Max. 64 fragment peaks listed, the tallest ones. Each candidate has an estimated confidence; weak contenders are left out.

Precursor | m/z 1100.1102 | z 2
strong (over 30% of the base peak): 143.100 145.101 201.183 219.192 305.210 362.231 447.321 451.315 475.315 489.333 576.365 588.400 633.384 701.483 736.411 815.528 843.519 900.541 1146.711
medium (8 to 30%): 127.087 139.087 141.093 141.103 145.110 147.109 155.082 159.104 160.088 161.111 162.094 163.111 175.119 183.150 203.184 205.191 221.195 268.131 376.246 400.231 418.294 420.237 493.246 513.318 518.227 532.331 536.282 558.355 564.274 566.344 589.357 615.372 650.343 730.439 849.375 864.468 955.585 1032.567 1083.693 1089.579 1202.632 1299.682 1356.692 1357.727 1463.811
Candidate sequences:
1. [+304.2054]-GLTGPIGPP[+15.9949]GPAGAP[+15.9949]GDK[+304.2054] - leaning, 75%
2. something else - doubtful, 25%
Interpreted peaks: 451.315 (y1); 566.344 (y2); 736.411 (y4); 864.468 (y6); 1032.567 (y8); 1089.579 (y9); 1202.632 (y10); 1299.682 (y11); 650.343 (y11(2+)); 1356.692 (y12); 362.231 (b1); 475.315 (b2); 576.365 (b3); 633.384 (b4); 730.439 (b5); 843.519 (b6); 900.541 (b7); 1463.811 (b14); 536.282 (y9-18(2+)); 558.355 (b3-18); 615.372 (b4-18); 447.321 (a2); 815.528 (a6); 127.087 (internal GP-28); 155.082 (internal GP); 305.210 (whole tag)

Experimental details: The sample material stems from Homo sapiens. Conditions of this sample: material: uterosacral ligament connective tissue. Digested with trypsin. Data acquired on Q Exactive.